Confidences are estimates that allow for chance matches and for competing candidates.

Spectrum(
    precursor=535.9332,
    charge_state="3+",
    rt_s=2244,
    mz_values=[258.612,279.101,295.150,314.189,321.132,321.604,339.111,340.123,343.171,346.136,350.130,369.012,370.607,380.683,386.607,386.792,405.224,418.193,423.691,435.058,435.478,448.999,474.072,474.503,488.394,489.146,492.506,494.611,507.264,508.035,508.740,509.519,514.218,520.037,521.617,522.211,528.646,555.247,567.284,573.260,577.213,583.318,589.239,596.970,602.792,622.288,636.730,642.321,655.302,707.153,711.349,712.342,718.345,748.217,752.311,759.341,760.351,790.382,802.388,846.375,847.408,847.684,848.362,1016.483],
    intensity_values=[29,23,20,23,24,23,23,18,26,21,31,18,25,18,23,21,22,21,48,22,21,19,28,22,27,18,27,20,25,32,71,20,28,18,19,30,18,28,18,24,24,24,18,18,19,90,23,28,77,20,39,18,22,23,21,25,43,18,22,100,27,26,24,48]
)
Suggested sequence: ALLYEGISHDFQGR, very high
Elemental formula: C72H108N20O22 | Matched intensity: 30% | Backbone bonds with an ion: 7 of 13 | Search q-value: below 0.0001 | Observed mass: 1604.778 Da | Order not shown by the fragments: A1-L2, L3-Y4, G6-I7, F11-R14
Peak identities: 340.123 = internal SHD, 343.171 = y3-17, 350.130 = internal YEG, 423.691 = y7^2+, 507.264 = y4, 508.740 = y9^2+, 573.260 = y10^2+, 622.288 = y5, 711.349 = y12^2+, 759.341 = y6, 846.375 = y7, 1016.483 = y9

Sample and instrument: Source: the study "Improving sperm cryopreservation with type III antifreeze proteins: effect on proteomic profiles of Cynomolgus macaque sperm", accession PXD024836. The study asks how antifreeze protein III (AFP III) protects cynomolgus macaque sperm during cryopreservation. Sperm proteomes of three groups were compared: fresh sperm, sperm frozen-thawed without AFP III, and sperm frozen-thawed with 0.1 µg/ml AFP III. Digested with trypsin. Instrument = timsTOF Pro.